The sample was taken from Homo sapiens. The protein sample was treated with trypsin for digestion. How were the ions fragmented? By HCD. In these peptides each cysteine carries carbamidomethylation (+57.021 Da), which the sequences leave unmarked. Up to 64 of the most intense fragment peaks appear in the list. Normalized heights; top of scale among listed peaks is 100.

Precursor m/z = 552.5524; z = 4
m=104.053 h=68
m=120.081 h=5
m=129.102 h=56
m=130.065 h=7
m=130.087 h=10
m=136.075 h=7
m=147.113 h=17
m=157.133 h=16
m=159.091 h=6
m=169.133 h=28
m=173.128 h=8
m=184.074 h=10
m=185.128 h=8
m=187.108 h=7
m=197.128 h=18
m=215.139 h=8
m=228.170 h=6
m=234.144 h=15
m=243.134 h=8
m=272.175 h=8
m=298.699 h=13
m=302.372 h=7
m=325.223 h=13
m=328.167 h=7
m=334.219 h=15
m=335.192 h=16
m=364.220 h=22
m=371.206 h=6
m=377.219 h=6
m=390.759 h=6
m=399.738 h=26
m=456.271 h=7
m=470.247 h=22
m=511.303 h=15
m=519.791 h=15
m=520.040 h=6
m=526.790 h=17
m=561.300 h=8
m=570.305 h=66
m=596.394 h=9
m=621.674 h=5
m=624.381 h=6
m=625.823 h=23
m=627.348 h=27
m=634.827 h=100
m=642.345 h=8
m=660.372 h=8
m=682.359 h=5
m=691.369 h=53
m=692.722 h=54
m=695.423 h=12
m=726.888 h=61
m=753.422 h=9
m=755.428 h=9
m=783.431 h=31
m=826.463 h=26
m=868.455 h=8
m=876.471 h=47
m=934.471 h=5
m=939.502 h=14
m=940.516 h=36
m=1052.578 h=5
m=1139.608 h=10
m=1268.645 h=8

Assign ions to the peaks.
147.113 [y1 +K], 234.144 [y2 +S], 335.192 [y3 +T], 753.422 [y6 +RVY], 377.219 [y6^2+], 868.455 [y7 +D], 470.247 [y8^2+ +A], 1052.578 [y9 +L], 526.790 [y9^2+], 1139.608 [y10 +S], 570.305 [y10^2+], 1268.645 [y11 +E], 634.827 [y11^2+], 691.369 [y12^2+ +I], 726.888 [y13^2+ +A], 783.431 [y14^2+ +I], 876.471 [y15^2+ +W], 940.516 [y16^2+ +K], 627.348 [y16^3+], 660.372 [y17^3+ +V], 692.722 [y18^3+ +P], 519.791 [y18^4+], 328.167 [b3 +MPV], 642.345 [b5 +KW], 755.428 [b6 +I], 826.463 [b7 +A], 129.102 [y1-H2O], 130.087 [y1-NH3], 561.300 [y10-H2O^2+], 625.823 [y11-H2O^2+], 682.359 [y12-H2O^2+], 157.133 [internal IA-CO], 169.133 [internal PV-CO], 185.128 [internal IA], 197.128 [internal PV], 215.139 [internal IE-CO], 228.170 [internal VK], 243.134 [internal IE], 325.223 [internal PVK], 371.206 [internal WIA], 511.303 [internal PVKW], 695.423 [internal PVKWIA], 104.053 [immonium M], 136.075 [immonium Y], 159.091 [immonium W], 520.040 [y18^4+ 13C]

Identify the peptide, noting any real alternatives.
MPVKWIAIESLADRVYTSK
Match confidence: 0.99